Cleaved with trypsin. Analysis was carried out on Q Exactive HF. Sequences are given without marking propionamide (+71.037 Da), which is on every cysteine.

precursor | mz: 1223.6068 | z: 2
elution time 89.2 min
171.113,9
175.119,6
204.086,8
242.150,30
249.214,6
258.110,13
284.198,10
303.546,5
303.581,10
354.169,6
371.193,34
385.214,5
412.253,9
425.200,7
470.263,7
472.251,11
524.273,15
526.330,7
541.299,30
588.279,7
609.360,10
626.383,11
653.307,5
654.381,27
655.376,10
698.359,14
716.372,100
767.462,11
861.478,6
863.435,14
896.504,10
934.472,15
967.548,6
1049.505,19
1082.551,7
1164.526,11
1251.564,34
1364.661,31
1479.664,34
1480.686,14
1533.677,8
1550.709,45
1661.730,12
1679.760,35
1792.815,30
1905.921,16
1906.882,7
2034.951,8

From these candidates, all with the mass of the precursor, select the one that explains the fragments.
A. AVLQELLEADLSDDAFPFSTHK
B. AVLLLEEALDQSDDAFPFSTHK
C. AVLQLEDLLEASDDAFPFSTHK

The answer is A, AVLQELLEADLSDDAFPFSTHK. Series b and y, matched ions: 23 for A, 10 for B and 14 for C.

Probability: 99%
What each peak is: 171.113 = b(2)+ | 242.150 = internal LQ | 258.110 = internal QE | 284.198 = b(3)+ | 371.193 = internal LQE | 385.214 = y(3)+ | 412.253 = b(4)+ | 470.263 = internal VLQE | 472.251 = y(4)+ | 524.273 = b(5)-NH3+ | 541.299 = b(5)+ | 626.383 = a(6)+ | 654.381 = b(6)+ | 698.359 = y(6)-H2O+ | 716.372 = y(6)+ | 767.462 = b(7)+ | 863.435 = y(7)+ | 896.504 = b(8)+ | 934.472 = y(8)+ | 967.548 = b(9)+ | 1049.505 = y(9)+ | 1164.526 = y(10)+ | 1251.564 = y(11)+ | 1364.661 = y(12)+ | 1479.664 = y(13)+ | 1533.677 = y(14)-NH3+ | 1550.709 = y(14)+ | 1661.730 = y(15)-H2O+ | 1679.760 = y(15)+ | 1792.815 = y(16)+ | 1905.921 = y(17)+ | 2034.951 = y(18)+